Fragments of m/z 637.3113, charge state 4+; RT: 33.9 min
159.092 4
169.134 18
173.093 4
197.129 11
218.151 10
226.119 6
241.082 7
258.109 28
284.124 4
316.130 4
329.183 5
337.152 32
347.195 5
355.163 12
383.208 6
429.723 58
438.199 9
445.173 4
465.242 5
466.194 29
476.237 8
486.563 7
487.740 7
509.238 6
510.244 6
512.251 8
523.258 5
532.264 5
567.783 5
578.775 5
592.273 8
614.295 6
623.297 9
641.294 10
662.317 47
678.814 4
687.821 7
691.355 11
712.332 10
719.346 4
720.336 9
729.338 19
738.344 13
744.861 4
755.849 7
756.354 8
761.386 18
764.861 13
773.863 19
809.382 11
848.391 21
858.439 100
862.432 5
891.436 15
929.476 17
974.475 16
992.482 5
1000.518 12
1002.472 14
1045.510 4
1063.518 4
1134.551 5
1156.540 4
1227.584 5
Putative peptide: EPQEPREPGPGAETAAAPVWEEAK - confident
Modified residues: none | Theoretical neutral mass: 2545.2085 Da | Mass error: +3.0 ppm | Explained intensity: 82% | Bonds covered: 12 of 23 | Protein's organism: Homo sapiens | Measured neutral mass: 2545.216 Da | Residues whose order the peaks leave open: E1-Q3, E4-A12, A23-K24
Fragment matches: y(2) (218.151); y(3) (347.195); y(4) (476.237); y(5) (662.317); y(6) (761.386); y(7) (858.439); y(7)^2+ (429.723); y(8) (929.476); y(8)^2+ (465.242); y(9) (1000.518); b(3) (355.163); b(12)^2+ (623.297); b(13)^2+ (687.821); b(14)^2+ (738.344); b(15)^2+ (773.863); b(16)^2+ (809.382); y(3)-18 (329.183); b(3)-18 (337.152); b(4)-18 (466.194); b(6)-18 (719.346); b(6)-17 (720.336); b(7)-18 (848.391); b(9)-18 (1002.472); b(11)-18 (1156.540); b(11)-18^2+ (578.775); b(12)-18 (1227.584); b(12)-18^2+ (614.295); b(13)-18^2+ (678.814); b(14)-18^2+ (729.338); b(15)-18^2+ (764.861); int PV-28 (169.134); int TA (173.093); int PV (197.129); int PQ (226.119); int QE (258.109); int EPG (284.124); int WE (316.130); int EPR (383.208); int WEE (445.173); int PGPGAE (509.238); int EPRE (512.251); int PVWEE (641.294); int PVWEEA (712.332); imm W (159.092)

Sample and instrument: The sample comes from Homo sapiens. The enzyme used for digestion was trypsin. Fragmentation | HCD.